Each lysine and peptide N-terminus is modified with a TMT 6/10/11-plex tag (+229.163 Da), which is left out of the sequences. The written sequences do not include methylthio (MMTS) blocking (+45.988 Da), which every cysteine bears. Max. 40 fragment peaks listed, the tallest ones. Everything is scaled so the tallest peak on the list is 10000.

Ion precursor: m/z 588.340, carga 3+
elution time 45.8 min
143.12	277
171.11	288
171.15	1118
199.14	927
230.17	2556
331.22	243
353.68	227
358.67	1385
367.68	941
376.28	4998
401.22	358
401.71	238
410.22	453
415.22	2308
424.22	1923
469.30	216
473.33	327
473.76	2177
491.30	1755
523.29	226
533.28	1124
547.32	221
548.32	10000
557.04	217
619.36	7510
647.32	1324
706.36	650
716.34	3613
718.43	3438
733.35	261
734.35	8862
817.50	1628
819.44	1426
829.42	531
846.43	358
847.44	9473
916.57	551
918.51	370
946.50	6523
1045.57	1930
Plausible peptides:
* TSDNSIVVVAGN(deam)K [confident]
Molecular formula: C70[13C]8H133N17[15N]2O26; Calculated monoisotopic mass: 1761.9878 Da; Backbone bonds with an ion: 11 of 12; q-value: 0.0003; Protein: Myosin-binding protein C, fast-type (Mybpc2, Q5XKE0); Species: Mus musculus; Observed mass: 1761.998 Da
Peak annotations:
y1 376.28
y2 491.30
y3 548.32
y4 619.36
y5 718.43
y6 817.50
y7 916.57
b1 331.22
b3 533.28
b4 647.32
b5 734.35
b6 847.44
b7 946.50
b8 1045.57
b5-H2O 716.34
b6-H2O 829.42
a5 706.36
a6 819.44
a7 918.51
VA-CO internal 143.12
VA internal 171.11
VV-CO internal 171.15
VV internal 199.14
tag ion 230.17

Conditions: Taxonomy: Mus musculus. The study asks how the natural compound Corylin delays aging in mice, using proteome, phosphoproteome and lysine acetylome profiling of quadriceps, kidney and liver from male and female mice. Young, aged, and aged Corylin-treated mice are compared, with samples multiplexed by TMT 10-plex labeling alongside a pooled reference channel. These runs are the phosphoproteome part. Experimental condition: strain: C57BL/6J; material: quadriceps muscle; extract: TiO2 phosphopeptide enrichment (acetyl-lysine flow-through); sex: male; mixed groups: young, aged, aged + Corylin, pooled reference. Digested with trypsin. Measured on Orbitrap Fusion Lumos.